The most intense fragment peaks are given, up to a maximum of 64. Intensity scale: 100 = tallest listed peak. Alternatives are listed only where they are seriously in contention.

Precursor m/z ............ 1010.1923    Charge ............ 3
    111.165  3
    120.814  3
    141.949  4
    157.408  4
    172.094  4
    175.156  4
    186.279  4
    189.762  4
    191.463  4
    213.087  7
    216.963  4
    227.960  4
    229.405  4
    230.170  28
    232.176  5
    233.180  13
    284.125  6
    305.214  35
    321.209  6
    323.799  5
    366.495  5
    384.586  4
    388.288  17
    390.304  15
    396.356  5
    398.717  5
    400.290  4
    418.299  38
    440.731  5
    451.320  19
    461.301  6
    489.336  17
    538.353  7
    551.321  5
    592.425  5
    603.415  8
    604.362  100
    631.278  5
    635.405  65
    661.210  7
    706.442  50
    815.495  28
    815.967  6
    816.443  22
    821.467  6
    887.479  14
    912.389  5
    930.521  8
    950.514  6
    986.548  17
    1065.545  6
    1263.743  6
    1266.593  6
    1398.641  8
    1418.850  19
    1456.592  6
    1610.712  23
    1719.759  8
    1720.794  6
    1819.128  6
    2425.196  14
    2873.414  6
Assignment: (tmtpro)-IADPDAVK(tmtpro)PDDW(diox)DEDAPSK(tmtpro)
Match confidence: probable, 90%
Alternative assignments: none in contention
Calculated monoisotopic mass: 3027.5495 Da; Precursor error: +1.9 ppm; Bond coverage: 15 of 18; Protein's organism: Mus musculus; Precursor neutral mass: 3027.555 Da
Interpreted peaks:
451.320	y1
538.353	y2
635.405	y3
706.442	y4
821.467	y5
950.514	y6
1065.545	y7
1398.641	y9
1610.712	y11
2425.196	y16
418.299	b1
489.336	b2
604.362	b3
816.443	b5
887.479	b6
986.548	b7
1418.850	b8
815.967	b10++
390.304	a1
213.087	internal DP
284.125	internal ADP
603.415	internal AVK(tmtpro)
661.210	internal PDDW(diox)D
815.495	internal PDAVK(tmtpro)
305.214	cleaved tag

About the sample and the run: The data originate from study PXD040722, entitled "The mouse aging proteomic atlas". Sample species: Mus musculus. Experimental condition: strain: C57BL/6J; genotype: wild type; mixed in run: ages 6, 15, 24 and 30 months. Proteins were digested with trypsin. Which instrument? Orbitrap Fusion Lumos.